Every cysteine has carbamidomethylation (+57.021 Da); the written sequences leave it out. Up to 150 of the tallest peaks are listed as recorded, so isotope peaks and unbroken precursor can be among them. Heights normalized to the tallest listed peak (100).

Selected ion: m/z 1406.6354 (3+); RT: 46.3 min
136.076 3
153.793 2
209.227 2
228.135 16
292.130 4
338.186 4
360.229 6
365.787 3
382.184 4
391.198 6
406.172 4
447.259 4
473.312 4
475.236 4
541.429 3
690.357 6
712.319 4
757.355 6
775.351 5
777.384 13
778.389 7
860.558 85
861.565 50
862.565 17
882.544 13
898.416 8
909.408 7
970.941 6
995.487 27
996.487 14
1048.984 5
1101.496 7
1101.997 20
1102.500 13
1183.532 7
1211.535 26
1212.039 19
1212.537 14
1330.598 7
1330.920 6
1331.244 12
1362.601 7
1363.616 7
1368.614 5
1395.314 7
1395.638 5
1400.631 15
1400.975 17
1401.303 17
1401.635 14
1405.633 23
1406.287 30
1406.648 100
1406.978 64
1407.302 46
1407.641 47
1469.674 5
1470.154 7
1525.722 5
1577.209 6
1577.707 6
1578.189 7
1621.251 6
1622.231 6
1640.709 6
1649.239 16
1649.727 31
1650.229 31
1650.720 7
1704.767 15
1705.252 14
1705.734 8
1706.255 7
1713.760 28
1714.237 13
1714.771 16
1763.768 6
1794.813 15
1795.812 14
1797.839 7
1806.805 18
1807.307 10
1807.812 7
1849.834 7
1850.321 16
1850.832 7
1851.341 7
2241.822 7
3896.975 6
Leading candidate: LNYQSSVQ[+0.9840]GSSQSQSTLGYSSSSQQSSQYHPSHQAHRY
Assignment confidence: medium
Could also be: LNYQ[+0.9840]SSVQGSSQSQSTLGYSSSSQQSSQYHPSHQAHRY - very low
These differ only in where the modification sits.
Species: Homo sapiens
Neutral mass: 4216.884 Da
Explained peaks, taking the likeliest candidate: 136.076 is imm(Y), 228.135 is b2, 292.130 is internal YQ, 338.186 is y2, 391.198 is b3, 406.172 is internal NYQ, 475.236 is y3, 970.941 is y16^2+, 995.487 is y8, 996.487 is y8 isotope, 1048.984 is y18-18^2+, 1101.496 is y19^2+, 1211.535 is y21^2+, 1212.039 is y21^2+ isotope, 1212.537 is y21^2+ 2nd isotope, 1330.920 is y36^3+, 1331.244 is y36^3+ isotope, 1400.631 is p-18^3+, 1400.975 is p-18^3+ isotope, 1401.303 is p-18^3+ 2nd isotope, 1401.635 is p-18^3+ 3rd isotope, 1469.674 is y26^2+, 1577.209 is y28^2+, 1577.707 is y28^2+ isotope, 1640.709 is y30-17^2+, 1649.239 is y30^2+, 1649.727 is y30^2+ isotope, 1650.229 is y30^2+ 2nd isotope, 1650.720 is y30^2+ 3rd isotope, 1704.767 is y31-18^2+, 1713.760 is y31^2+, 1763.768 is b33-18^2+, 1806.805 is y33^2+, 1807.307 is y33^2+ isotope, 1807.812 is y33^2+ 2nd isotope

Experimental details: The sample under study is from Homo sapiens. The fragments were produced by HCD.